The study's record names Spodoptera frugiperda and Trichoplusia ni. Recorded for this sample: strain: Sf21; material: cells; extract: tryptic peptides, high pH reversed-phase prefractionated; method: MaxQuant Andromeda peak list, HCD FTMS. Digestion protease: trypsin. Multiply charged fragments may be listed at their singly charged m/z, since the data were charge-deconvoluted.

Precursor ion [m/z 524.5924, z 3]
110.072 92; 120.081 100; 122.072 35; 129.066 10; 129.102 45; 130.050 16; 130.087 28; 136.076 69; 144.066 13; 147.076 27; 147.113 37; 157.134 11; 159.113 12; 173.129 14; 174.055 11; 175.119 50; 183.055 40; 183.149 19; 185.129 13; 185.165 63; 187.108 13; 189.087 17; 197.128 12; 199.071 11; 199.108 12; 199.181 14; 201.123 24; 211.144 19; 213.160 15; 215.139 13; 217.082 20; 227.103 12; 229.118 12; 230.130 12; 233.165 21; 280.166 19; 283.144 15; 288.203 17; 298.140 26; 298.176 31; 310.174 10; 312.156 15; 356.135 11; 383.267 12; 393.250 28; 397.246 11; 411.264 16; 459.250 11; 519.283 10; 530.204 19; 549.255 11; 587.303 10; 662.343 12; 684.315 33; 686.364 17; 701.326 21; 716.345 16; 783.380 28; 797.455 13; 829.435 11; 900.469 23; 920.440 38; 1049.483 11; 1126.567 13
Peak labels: 175.119 y1 +R, 459.250 y3 +HF, 230.130 y3(2+), 587.303 y4 +Q, 716.345 y5 +E, 829.435 y6 +L, 900.469 y7 +A, 1126.567 y9 +PE, 217.082 b2 +DT, 199.071 b2-H2O, 298.140 b3-H2O, 189.087 a2, 110.072 H immonium, 120.081 F immonium
Match: DTVEPEALEQHFR picked at isotope +1
Match probability: 85%
Other possibilities: none of these [15%]
Modified residues: none
Chemical formula: C68H103N19O24
Explained intensity: 29%
Bond coverage: 8 of 12
Order not fixed by the main ion series: D1-T2, V3-E4, P5-E6, H11-F12
Probable co-eluting peptide: IVFYEHVYC(cam)VSR [z=3] - 213.160 b2, 684.315 y5, 783.380 y6, 920.440 y7, 1049.483 y8